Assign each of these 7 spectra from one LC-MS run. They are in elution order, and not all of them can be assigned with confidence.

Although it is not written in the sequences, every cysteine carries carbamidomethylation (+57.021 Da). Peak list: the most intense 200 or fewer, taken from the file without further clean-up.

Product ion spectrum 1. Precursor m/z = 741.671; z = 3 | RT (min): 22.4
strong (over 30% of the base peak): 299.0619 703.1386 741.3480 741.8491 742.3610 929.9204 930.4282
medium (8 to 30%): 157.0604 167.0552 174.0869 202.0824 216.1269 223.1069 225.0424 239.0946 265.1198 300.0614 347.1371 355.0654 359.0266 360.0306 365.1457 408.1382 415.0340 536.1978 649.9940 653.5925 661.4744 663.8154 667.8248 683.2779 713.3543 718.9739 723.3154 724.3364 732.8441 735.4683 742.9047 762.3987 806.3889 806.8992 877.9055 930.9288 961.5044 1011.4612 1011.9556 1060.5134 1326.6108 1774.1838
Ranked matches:
  NSYSCSVVHEGLH[Oxidation]NHHTTK | 10%
  NSYSCSVVHEGLHNHH[Oxidation]TTK | 10%
  NSYSCSVVHEGLHNH[Oxidation]HTTK | 10%
Fragment annotation, taking the likeliest candidate: 174.09 is a2, 202.08 is b2, 347.14 is b3-H2O, 365.15 is b3, 663.82 is y11++, 713.35 is y12++, 806.39 is y14++, 877.91 is y15-NH3++, 929.92 is y16++, 930.43 is y16++ M+1, 930.93 is y16++ M+2, 1011.46 is y17++, 1011.96 is y17++ M+1, 1060.51 is y9, 1326.61 is y11

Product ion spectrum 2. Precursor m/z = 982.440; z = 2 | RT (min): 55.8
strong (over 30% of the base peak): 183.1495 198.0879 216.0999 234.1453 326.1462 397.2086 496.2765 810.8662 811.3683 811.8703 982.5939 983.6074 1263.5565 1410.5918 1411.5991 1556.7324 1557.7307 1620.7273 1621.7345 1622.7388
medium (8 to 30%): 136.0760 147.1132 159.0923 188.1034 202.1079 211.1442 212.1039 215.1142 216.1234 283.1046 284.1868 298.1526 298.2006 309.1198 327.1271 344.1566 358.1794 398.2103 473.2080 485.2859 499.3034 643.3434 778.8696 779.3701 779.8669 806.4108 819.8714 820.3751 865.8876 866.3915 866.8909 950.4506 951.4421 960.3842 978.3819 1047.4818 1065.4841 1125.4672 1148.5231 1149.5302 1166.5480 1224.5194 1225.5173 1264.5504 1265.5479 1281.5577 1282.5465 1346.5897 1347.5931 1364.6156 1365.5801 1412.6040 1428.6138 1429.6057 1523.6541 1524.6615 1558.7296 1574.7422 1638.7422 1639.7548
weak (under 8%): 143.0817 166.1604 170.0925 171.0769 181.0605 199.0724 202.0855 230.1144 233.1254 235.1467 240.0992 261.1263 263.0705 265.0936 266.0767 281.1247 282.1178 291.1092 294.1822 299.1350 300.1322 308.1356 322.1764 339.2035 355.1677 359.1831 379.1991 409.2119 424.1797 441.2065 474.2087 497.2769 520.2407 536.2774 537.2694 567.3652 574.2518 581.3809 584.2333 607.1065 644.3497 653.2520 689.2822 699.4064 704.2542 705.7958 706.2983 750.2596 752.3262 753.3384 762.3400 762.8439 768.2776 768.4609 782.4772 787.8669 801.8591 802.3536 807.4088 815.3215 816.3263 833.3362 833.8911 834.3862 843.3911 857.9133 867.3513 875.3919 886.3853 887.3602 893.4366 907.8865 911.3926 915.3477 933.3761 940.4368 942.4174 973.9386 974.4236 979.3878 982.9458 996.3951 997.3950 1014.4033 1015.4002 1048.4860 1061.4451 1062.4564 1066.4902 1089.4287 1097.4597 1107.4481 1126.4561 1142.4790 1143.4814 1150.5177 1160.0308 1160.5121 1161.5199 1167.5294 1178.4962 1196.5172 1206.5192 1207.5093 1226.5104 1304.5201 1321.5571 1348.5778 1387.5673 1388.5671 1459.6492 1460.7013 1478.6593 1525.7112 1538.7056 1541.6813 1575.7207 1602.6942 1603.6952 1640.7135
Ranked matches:
  NTQPIM[Oxidation]DTD[Dehydrated]GSYFVYSK | 50%
  NTQPIM[Oxidation]D[Dehydrated]TDGSYFVYSK | 25%
  NTQPIM[Oxidation]DT[Dehydrated]DGSYFVYSK | 15%
Fragment annotation, taking the likeliest candidate: 136.08 is Imm-Y, 147.11 is y1, 183.15 is internal PI-CO, 188.10 is a2, 198.09 is b2-H2O, 199.07 is b2-NH3, 211.14 is internal PI, 212.10 is internal TQ-H2O, 216.10 is b2, 230.11 is internal TQ, 234.15 is y2, 235.15 is y2 M+1, 261.13 is internal IM[Oxidation], 263.07 is internal M[Oxidation]D, 326.15 is b3-H2O, 327.13 is b3-NH3, 339.20 is internal QPI, 344.16 is b3, 358.18 is internal PIM[Oxidation], 359.18 is internal PIM[Oxidation] M+1, 379.20 is y3-H2O, 397.21 is y3, 398.21 is y3 M+1, 424.18 is b4-NH3, 441.21 is b4, 473.21 is internal PIM[Oxidation]D, 474.21 is internal PIM[Oxidation]D M+1, 496.28 is y4, 497.28 is y4 M+1, 536.28 is b5-H2O, 537.27 is b5-NH3, 574.25 is internal PIM[Oxidation]DT, 643.34 is y5, 644.35 is y5 M+1, 705.80 is y12++, 706.30 is y12++ M+1, 753.34 is y13-H2O++, 762.34 is y13++, 762.84 is y13++ M+1, 778.87 is y14-CH4SO++, 779.37 is y14-CH4SO++ M+1, 779.87 is y14-CH4SO++ M+2, 801.86 is y14-H2O++, 802.35 is y14-NH3++, 806.41 is y6, 807.41 is y6 M+1, 810.87 is y14++, 811.37 is y14++ M+1, 811.87 is y14++ M+2, 865.89 is y15-H2O++, 866.39 is y15-NH3++, 866.89 is y15-NH3++ M+1, 893.44 is y7, 950.45 is y8, 973.94 is precursor-NH3++, 1047.48 is y9, 1048.49 is y9 M+1, 1148.52 is y10, 1149.53 is y10 M+1, 1263.56 is y11, 1264.55 is y11 M+1, 1265.55 is y11 M+2, 1304.52 is b12-NH3, 1346.59 is y12-CH4SO, 1347.59 is y12-CH4SO M+1, 1410.59 is y12, 1411.60 is y12 M+1, 1412.60 is y12 M+2, 1523.65 is y13, 1524.66 is y13 M+1, 1556.73 is y14-CH4SO, 1557.73 is y14-CH4SO M+1, 1558.73 is y14-CH4SO M+2, 1603.70 is y14-NH3, 1620.73 is y14, 1621.73 is y14 M+1, 1622.74 is y14 M+2

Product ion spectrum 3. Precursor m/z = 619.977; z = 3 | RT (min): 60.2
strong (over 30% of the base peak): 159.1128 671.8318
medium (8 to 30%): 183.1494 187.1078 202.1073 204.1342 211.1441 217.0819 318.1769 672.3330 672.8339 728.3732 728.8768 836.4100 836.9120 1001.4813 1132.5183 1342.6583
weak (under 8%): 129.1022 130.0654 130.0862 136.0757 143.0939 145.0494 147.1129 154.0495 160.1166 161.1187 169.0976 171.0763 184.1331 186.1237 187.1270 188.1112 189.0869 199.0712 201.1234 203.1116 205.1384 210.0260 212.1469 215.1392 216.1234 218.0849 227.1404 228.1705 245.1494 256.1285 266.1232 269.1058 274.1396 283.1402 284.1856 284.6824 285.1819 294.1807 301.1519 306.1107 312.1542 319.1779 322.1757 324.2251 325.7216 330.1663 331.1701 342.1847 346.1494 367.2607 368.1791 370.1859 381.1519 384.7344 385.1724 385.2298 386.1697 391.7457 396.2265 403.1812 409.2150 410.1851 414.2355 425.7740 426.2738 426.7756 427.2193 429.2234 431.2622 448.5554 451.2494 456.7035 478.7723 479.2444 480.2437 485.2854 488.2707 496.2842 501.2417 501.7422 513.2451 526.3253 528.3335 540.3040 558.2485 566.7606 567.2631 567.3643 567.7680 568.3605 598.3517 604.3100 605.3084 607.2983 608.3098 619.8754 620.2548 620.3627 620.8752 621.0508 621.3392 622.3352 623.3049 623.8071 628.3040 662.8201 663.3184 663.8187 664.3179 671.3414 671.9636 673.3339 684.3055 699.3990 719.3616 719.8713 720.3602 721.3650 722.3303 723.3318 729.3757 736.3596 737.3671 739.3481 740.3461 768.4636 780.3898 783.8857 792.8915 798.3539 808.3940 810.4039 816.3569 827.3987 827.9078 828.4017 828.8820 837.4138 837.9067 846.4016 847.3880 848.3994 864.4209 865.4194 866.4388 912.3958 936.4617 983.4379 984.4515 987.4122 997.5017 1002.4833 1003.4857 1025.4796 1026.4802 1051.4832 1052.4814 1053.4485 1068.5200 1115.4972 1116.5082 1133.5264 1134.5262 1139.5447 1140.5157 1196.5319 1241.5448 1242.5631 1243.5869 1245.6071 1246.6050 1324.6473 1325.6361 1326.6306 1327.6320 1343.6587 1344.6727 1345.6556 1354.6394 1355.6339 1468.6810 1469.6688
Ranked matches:
  SVSELPIMHQDW[Trp->Kynurenin]LNGK | 90%
PTMs: oxidation to kynurenine on W12
Molecular formula: C81H128N22O26S
Fragment annotation: 129.10 is y1-H2O, 130.09 is y1-NH3, 147.11 is y1, 159.11 is a2, 160.12 is a2 M+1, 161.12 is a2 M+2, 169.10 is b2-H2O, 183.15 is internal LP-CO, 186.12 is y2-H2O, 187.11 is b2, 188.11 is b2 M+1, 189.09 is internal SE-CO, 199.07 is internal SE-H2O, 204.13 is y2, 205.14 is y2 M+1, 211.14 is internal LP, 212.15 is internal LP M+1, 217.08 is internal SE, 218.08 is internal SE M+1, 256.13 is b3-H2O, 266.12 is internal HQ, 269.11 is internal MH, 274.14 is b3, 301.15 is y3-NH3, 306.11 is internal DW[Trp->Kynurenin], 312.15 is internal SEL-H2O, 318.18 is y3, 319.18 is y3 M+1, 324.23 is internal LPI, 330.17 is internal SEL, 331.17 is internal SEL M+1, 342.18 is internal PIM, 381.15 is internal HQD, 385.17 is b4-H2O, 403.18 is b4, 414.24 is y4-NH3, 427.22 is internal SELP, 431.26 is y4, 479.24 is internal PIMH, 480.24 is internal PIMH M+1, 501.24 is y8++, 501.74 is y8++ M+1, 558.25 is y9-NH3++, 566.76 is y9++, 567.26 is y9++ M+1, 567.77 is y9++ M+2, 604.31 is y5-NH3, 607.30 is internal PIMHQ, 623.30 is y10++, 623.81 is y10++ M+1, 662.82 is y11-H2O++, 663.32 is y11-NH3++, 663.82 is y11-NH3++ M+1, 664.32 is y11-NH3++ M+2, 671.83 is y11++, 672.33 is y11++ M+1, 672.83 is y11++ M+2, 673.33 is y11++ M+3, 719.36 is y12-H2O++, 722.33 is internal PIMHQD, 723.33 is internal PIMHQD M+1, 728.37 is y12++, 728.88 is y12++ M+1, 729.38 is y12++ M+2, 736.36 is y6, 737.37 is y6 M+1, 783.89 is y13-H2O++, 792.89 is y13++, 827.40 is y14-H2O++, 827.91 is y14-H2O++ M+1, 836.41 is y14++, 836.91 is y14++ M+1, 837.41 is y14++ M+2, 847.39 is y7-NH3, 864.42 is y7, 865.42 is y7 M+1, 984.45 is y8-NH3, 1001.48 is y8, 1002.48 is y8 M+1, 1003.49 is y8 M+2, 1115.50 is y9-NH3, 1116.51 is y9-NH3 M+1, 1132.52 is y9, 1133.53 is y9 M+1, 1134.53 is y9 M+2, 1245.61 is y10, 1246.61 is y10 M+1, 1324.65 is y11-H2O, 1325.64 is y11-NH3, 1326.63 is y11-NH3 M+1, 1327.63 is y11-NH3 M+2, 1342.66 is y11, 1343.66 is y11 M+1, 1344.67 is y11 M+2

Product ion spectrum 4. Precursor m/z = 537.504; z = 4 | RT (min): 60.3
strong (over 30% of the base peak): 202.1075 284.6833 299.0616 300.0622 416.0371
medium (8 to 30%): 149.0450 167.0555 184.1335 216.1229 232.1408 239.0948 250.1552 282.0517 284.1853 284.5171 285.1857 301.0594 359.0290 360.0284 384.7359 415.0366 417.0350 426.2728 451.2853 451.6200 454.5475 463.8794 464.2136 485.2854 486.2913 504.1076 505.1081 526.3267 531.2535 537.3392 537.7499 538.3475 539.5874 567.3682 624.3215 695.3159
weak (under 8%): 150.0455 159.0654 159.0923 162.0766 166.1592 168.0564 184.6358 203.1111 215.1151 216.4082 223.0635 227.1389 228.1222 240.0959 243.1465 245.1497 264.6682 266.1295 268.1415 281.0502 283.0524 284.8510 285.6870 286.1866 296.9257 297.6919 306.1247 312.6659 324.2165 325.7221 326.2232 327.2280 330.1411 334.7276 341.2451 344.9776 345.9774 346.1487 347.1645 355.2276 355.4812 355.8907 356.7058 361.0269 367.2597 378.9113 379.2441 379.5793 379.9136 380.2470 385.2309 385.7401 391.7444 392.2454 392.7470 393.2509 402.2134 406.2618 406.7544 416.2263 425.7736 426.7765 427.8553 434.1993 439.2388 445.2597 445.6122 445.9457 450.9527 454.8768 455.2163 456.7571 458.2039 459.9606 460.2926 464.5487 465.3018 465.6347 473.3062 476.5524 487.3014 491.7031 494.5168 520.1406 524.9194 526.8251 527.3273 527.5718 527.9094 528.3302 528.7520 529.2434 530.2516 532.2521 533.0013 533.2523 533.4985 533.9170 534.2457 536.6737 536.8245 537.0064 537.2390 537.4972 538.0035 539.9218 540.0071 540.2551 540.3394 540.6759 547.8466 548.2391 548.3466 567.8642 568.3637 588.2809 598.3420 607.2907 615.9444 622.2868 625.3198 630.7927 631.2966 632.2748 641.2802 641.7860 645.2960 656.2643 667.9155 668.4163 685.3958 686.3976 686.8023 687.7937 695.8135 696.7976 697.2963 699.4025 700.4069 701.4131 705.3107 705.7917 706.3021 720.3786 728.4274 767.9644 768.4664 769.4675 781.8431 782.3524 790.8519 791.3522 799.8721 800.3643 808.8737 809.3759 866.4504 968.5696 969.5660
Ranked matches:
  QRPGQGLEWIGEIDPSDSY | 40%
Fragment annotation: 159.09 is Imm-W, 268.14 is b2-NH3, 312.67 is b6++, 439.24 is b4, 533.00 is precursor-H2O++++, 533.25 is precursor-NH3++++, 533.50 is precursor-NH3++++ M+1, 607.29 is b6-NH3, 624.32 is b6, 625.32 is b6 M+1, 720.38 is b7-NH3, 866.45 is b8

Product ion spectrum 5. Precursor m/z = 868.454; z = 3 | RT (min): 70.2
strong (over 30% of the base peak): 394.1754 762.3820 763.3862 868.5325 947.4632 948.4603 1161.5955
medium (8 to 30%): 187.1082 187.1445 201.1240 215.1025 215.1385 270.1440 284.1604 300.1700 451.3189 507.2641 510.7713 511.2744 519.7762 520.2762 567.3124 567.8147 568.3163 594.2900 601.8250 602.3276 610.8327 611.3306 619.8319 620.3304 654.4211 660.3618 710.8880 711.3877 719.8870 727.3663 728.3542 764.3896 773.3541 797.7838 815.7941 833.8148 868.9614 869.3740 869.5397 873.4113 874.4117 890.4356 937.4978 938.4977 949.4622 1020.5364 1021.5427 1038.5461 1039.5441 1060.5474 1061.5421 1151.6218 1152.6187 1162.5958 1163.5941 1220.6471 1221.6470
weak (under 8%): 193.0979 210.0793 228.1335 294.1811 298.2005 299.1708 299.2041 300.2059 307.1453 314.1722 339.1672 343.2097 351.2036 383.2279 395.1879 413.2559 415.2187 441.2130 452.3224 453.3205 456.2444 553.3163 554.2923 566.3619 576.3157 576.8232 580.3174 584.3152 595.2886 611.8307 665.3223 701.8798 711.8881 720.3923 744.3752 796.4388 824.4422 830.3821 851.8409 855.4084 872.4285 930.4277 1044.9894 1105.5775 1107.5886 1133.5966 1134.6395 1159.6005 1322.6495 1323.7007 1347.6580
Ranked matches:
  GDVVMTQTPLTLSVTIGQPASISCK | 90%
PTMs: only the fixed ones
Molecular formula: C111H191N29O38S2
Peptide ends: one end was not made by the enzyme
Fragment annotation: 299.17 is internal IGQ, 307.15 is y2, 314.17 is internal DVV, 394.18 is y3, 456.24 is internal PASIS, 507.26 is y4, 594.29 is y5, 595.29 is y5 M+1, 665.32 is y6, 744.38 is y7-H2O, 762.38 is y7, 763.39 is y7 M+1, 764.39 is y7 M+2, 872.43 is y8-H2O, 873.41 is y8-NH3, 874.41 is y8-NH3 M+1, 890.44 is y8, 930.43 is y9-NH3, 947.46 is y9, 948.46 is y9 M+1, 949.46 is y9 M+2, 1060.55 is y10, 1061.54 is y10 M+1, 1161.60 is y11, 1162.60 is y11 M+1, 1163.59 is y11 M+2

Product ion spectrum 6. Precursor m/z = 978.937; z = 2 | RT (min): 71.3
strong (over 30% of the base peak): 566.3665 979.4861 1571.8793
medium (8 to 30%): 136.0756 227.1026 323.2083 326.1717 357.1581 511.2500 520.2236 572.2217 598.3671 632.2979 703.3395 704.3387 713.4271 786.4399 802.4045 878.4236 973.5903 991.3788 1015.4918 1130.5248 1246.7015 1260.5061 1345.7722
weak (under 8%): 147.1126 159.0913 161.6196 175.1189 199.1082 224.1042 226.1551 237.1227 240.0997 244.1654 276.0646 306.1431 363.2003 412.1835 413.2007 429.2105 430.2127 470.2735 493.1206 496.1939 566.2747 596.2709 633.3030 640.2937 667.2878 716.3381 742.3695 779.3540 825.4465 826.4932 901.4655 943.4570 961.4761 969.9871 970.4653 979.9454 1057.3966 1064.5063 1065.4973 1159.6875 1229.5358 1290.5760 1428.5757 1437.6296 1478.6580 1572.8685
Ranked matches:
  [Delta:H(2)C(2)]-LGCYFCNDVVAPGDSTR | 85%
PTMs: an acetaldehyde adduct on the N-terminus
Protein's organism: Mus musculus
Fragment annotation: 136.08 is Imm-Y, 175.12 is y1, 357.16 is b3, 363.20 is y3, 520.22 is b4, 632.30 is y6, 633.30 is y6 M+1, 667.29 is b5, 703.34 is y7, 704.34 is y7 M+1, 802.40 is y8, 901.47 is y9, 1130.52 is y11, 1290.58 is y12, 1437.63 is y13

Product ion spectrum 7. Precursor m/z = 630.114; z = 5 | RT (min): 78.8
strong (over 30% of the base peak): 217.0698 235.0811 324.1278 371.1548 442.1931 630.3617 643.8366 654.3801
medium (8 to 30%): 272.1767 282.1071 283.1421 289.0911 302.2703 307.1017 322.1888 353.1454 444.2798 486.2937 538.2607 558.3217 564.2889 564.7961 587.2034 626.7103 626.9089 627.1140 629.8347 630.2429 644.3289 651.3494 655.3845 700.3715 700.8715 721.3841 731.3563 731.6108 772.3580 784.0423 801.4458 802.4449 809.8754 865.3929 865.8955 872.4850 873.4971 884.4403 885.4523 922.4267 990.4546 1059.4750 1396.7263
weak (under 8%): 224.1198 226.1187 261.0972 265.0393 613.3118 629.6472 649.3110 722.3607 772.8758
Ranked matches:
  QPSGKGLEWLAHIWWDDDKYYNP[Oxidation]ALK | 40%
Fragment annotation: 226.12 is b2, 322.19 is internal LAH, 353.15 is b4-NH3, 444.28 is y4, 538.26 is b6-NH3, 558.32 is y5, 564.29 is y9++, 564.80 is y9++ M+1, 626.71 is precursor-NH3^5, 626.91 is precursor-NH3^5 M+1, 627.11 is precursor-NH3^5 M+2, 643.84 is b12-H2O++, 644.33 is b12-NH3++, 651.35 is b7-NH3, 700.37 is b13-H2O++, 700.87 is b13-H2O++ M+1, 721.38 is y6, 772.36 is y12++, 784.04 is y18+++, 865.39 is y13++, 865.90 is y13++ M+1, 884.44 is y7, 990.45 is y15++, 1059.48 is b18-NH3++

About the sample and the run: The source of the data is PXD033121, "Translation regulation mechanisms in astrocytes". Taxonomy: Mus musculus. Peptides were produced with trypsin as the protease. Fragment spectra were generated by HCD and measured on Q Exactive HF.